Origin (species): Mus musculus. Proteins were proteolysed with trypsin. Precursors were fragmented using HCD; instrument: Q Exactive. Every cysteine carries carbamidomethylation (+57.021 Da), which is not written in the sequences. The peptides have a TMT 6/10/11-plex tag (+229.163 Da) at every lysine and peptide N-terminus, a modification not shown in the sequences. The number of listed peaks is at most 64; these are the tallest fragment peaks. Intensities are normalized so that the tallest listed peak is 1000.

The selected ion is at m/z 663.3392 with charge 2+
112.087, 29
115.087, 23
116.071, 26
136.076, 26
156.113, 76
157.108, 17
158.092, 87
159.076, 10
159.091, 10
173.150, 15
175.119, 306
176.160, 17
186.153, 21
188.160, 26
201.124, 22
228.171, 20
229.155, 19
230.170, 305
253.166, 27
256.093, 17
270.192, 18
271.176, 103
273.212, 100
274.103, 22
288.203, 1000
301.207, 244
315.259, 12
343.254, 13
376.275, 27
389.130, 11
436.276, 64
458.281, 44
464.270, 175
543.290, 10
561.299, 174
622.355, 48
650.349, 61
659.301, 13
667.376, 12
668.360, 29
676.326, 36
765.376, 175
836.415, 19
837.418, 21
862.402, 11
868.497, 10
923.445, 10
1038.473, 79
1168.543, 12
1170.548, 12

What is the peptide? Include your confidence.
AYWN[Deamidated]ASDLR
Probability: 0.99

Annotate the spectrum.
y2 at 288.203; y1 at 175.119; whole tag at 230.170; b1 at 301.207; b4 at 765.376; b2 at 464.270; y5 at 561.299; y2-NH3 at 271.176; a1 at 273.212; y1-NH3 at 158.092; b7 at 1038.473; a2 at 436.276; b3 at 650.349; a3 at 622.355; y6 at 676.326; immonium R-NH3 at 112.087; immonium Y at 136.076; int. N[Deamidated]AS at 274.103; b5 at 836.415; y2-H2O at 270.192; y1-H2O at 157.108; int. N[Deamidated]AS-H2O at 256.093; y6-NH3 at 659.301; y7 at 862.402; int. N[Deamidated]ASD at 389.130; immonium W at 159.091; int. AS at 159.076; b6 at 923.445; y5-H2O at 543.290

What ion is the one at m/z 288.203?
Ion y2 is the peak at m/z 288.203: the last 2 residues (LR), charge 1+.

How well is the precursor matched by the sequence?
Against the calculated m/z of 663.3380, the error is +1.8 ppm.

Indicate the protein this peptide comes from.
Nebulin (Neb, A0A571BF58), residues 5981 to 5989.